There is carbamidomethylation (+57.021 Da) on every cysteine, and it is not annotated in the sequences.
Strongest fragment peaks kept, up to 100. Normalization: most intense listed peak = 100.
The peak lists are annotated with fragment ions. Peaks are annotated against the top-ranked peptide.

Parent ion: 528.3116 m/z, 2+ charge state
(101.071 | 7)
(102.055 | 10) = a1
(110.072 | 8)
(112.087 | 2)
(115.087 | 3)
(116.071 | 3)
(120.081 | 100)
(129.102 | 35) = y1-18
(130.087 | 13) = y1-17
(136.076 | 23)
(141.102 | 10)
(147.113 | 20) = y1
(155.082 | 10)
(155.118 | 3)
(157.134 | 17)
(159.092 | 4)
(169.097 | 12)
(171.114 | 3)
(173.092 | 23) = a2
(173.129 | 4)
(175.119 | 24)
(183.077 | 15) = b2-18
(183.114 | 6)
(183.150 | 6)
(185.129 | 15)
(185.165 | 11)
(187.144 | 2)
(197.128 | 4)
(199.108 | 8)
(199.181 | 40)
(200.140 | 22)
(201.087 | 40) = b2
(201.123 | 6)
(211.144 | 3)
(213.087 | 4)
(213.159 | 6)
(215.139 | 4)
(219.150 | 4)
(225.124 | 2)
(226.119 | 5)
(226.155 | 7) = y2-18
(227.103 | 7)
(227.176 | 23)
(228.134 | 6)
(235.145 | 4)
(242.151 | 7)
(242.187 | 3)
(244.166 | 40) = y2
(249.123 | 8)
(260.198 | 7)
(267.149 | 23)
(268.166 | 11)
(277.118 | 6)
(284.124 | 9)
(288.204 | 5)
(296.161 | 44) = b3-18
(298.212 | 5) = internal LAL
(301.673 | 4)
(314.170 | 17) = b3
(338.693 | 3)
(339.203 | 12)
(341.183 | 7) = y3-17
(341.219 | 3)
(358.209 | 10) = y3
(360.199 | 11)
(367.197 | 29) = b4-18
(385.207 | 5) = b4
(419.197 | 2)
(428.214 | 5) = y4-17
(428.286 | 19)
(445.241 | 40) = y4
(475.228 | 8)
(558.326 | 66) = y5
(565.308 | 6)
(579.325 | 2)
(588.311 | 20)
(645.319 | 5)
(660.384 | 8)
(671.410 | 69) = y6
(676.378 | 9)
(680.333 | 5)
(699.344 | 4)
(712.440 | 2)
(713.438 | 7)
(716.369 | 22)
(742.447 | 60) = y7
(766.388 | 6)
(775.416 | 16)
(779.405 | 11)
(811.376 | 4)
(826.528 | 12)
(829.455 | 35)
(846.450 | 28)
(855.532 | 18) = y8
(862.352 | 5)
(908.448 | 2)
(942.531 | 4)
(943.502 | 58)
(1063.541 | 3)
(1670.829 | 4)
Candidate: EALALLSNPK
Estimated probability: 90%
Calculated mass: 1054.6023 Da
Precursor error: +6.0 ppm
Intensity explained: 41%
Bond coverage: 8 of 9
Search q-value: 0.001
Species: Trypanosoma brucei

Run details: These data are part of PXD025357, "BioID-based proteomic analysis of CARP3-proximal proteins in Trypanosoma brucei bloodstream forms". The sample analysed here came from Trypanosoma brucei. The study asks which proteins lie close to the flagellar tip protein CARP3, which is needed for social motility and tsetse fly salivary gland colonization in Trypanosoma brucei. Experimental condition: material: cells; time: bloodstream form. Proteins were cut into peptides with trypsin. Instrument | Q Exactive. Processing: isotope clusters collapsed and converted to charge 1; other peaks left as measured.